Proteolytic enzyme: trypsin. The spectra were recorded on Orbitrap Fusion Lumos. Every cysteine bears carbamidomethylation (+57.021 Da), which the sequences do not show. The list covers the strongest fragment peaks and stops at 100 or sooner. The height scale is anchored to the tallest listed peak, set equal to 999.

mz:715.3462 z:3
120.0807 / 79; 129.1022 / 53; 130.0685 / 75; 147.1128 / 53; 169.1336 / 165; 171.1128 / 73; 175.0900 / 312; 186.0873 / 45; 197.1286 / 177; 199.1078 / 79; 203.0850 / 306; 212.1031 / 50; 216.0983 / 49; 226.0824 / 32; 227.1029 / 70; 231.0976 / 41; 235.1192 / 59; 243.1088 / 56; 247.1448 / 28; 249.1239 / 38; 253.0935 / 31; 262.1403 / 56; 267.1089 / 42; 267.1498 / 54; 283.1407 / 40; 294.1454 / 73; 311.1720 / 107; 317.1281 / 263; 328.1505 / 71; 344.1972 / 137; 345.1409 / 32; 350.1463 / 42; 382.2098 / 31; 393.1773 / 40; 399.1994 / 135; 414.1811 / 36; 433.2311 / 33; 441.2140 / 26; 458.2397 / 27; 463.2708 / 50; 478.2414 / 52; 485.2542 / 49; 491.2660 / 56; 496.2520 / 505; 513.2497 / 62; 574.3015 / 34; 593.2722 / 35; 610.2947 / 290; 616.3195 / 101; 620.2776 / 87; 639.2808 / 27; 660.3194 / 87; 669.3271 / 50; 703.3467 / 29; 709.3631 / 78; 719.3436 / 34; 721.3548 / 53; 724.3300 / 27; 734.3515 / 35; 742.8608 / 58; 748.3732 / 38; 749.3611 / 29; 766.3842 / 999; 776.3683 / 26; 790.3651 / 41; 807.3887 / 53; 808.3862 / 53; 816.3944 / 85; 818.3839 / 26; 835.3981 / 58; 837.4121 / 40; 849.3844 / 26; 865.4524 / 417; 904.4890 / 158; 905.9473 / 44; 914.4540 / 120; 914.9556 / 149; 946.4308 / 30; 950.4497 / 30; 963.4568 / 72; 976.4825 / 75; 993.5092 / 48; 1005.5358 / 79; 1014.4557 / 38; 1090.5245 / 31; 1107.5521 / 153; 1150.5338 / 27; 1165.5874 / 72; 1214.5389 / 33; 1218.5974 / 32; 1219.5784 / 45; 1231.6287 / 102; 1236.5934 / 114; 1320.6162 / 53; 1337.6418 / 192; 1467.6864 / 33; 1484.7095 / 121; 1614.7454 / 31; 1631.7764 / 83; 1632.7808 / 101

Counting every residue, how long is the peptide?
Length: 19 residues.

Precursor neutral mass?
Multiplying (m/z − 1.00728) by 3 gives a neutral mass of 2143.017 Da.

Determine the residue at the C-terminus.
That is lysine (K).

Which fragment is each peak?
ion	m/z
y(1) +K	147.1128
y(2) +D	262.1403
y(3) +H	399.1994
y(4) +P	496.2520
y(5) +N	610.2947
y(6) +V	709.3631
y(7) +G	766.3842
y(8) +V	865.4524
y(8)++	433.2311
y(9) +Q	993.5092
y(10) +N	1107.5521
y(11) +E	1236.5934
y(12) +T	1337.6418
y(12)++	669.3271
y(13) +F	1484.7095
y(13)++	742.8608
y(14) +F	1631.7764
y(14)++	816.3944
y(16)++ +PV	914.4540
b(2) +MA	203.0850
b(3) +N	317.1281
b(4) +P	414.1811
b(5) +V	513.2497
b(6) +F	660.3194
b(7) +F	807.3887
y(1)-H2O	129.1022
y(4)-H2O	478.2414
y(5)-NH3	593.2722
y(7)-H2O	748.3732
y(7)-NH3	749.3611
y(9)-NH3	976.4825
y(10)-NH3	1090.5245
y(11)-H2O	1218.5974
y(11)-NH3	1219.5784
y(12)-NH3	1320.6162
y(13)-NH3	1467.6864
y(13)-NH3++	734.3515
y(14)-NH3	1614.7454
y(16)-NH3++	905.9473
b(7)-NH3	790.3651
a(2)	175.0900
a(5)	485.2542
internal-PV-CO	169.1336
internal-AN	186.0873
internal-PV	197.1286
internal-NP	212.1031
internal-TE	231.0976
internal-PH	235.1192
internal-NQ	243.1088
internal-VF	247.1448
internal-FT	249.1239
internal-HD	253.0935
internal-ANP	283.1407
internal-NPV	311.1720
internal-PVF	344.1972
internal-TEN	345.1409
internal-PHD	350.1463
internal-ANPV	382.2098
internal-NPVF	458.2397
internal-PVFF	491.2660
internal-PVFFTE	721.3548
F immonium	120.0807
b(7) isotope	808.3862
y(16)++ isotope	914.9556
y(14) isotope	1632.7808

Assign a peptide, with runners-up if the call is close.
MANPVFFTENQVGVNPHDK (confidence 99%)

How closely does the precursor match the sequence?
Theory gives m/z 715.3458; the error is then +0.5 ppm.